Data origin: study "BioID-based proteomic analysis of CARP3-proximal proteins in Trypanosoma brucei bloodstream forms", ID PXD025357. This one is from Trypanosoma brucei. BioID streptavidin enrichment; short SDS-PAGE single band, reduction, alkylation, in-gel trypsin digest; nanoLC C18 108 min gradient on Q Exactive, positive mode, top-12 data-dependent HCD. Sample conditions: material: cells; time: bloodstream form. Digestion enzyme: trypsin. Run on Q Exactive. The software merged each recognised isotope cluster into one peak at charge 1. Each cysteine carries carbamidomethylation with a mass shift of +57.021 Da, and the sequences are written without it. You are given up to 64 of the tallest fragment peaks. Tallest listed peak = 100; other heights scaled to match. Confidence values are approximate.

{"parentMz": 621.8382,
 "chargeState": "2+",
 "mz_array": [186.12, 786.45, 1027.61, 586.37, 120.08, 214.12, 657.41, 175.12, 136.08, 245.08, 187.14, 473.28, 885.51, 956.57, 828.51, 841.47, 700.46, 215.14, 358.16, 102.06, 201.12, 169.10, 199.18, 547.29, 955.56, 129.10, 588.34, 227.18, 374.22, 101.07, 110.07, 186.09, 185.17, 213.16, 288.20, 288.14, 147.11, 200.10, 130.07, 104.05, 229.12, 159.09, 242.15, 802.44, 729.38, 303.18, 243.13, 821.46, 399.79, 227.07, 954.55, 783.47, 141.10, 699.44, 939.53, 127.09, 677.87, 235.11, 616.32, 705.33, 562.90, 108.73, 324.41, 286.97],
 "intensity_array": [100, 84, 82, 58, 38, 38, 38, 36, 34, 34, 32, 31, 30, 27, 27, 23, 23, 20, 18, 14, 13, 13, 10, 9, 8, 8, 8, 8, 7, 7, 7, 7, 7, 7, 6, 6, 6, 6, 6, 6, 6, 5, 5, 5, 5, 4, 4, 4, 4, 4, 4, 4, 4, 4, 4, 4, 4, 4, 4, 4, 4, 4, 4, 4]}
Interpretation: EDLVEALVAGAR
Reliability: very high, 99%
Modifications: none; Calculated monoisotopic mass: 1241.6616 Da; Error: +0.2 ppm; Protein's organism: Trypanosoma brucei; Neutral mass: 1241.662 Da
Peaks accounted for:
mz,ion
102.06,a1
175.12,y1
200.10,int AGA
227.07,b2-H2O
245.08,b2
303.18,y3
358.16,b3
374.22,y4
473.28,y5
586.37,y6
657.41,y7
786.45,y8
885.51,y9